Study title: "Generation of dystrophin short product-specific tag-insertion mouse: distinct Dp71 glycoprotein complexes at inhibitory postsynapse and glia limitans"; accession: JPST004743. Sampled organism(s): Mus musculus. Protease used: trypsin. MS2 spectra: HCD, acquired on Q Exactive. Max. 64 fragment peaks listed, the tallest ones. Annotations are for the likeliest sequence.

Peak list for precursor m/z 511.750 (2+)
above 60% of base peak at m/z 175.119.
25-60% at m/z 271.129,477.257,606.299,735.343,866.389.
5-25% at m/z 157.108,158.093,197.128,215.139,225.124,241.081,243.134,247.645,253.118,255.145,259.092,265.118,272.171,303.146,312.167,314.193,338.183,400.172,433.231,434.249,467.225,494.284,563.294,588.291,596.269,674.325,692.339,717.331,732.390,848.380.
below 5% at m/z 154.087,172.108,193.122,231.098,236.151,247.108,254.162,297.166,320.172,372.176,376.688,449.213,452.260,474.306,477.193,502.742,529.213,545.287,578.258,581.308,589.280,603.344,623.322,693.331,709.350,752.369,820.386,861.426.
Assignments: y1 (175.12), b2 (271.13), y4-17 (606.30), y5-17 (735.34), y3-17 (477.26), a2 (243.13), y6^2 (433.23), b3 (400.17), y1-17 (158.09), y4^2 (312.17), b2-18 (253.12), y2-17 (314.19), internal EE (259.09), b6 (848.38), y3 (494.28), y1-18 (157.11), internal EE-18 (241.08), internal EEYR (578.26), y4 (623.32), a6 (820.39), internal EYR (449.21), b4 (529.21), y5^2 (376.69), y5 (752.37), precursor-18^2 (502.74), internal YR (320.17), internal EE-28 (231.10), a3 (372.18)
Sequences that fit: {"(fo)-ELEEYRR": "good"}
Modifications: formylation on the N-terminus; Intensity explained: 64%; Cleavages seen: 5 of 6; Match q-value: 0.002; Protein's organism: Mus musculus; Measured neutral mass: 1021.485 Da; Residues whose order the peaks leave open: Y5-R6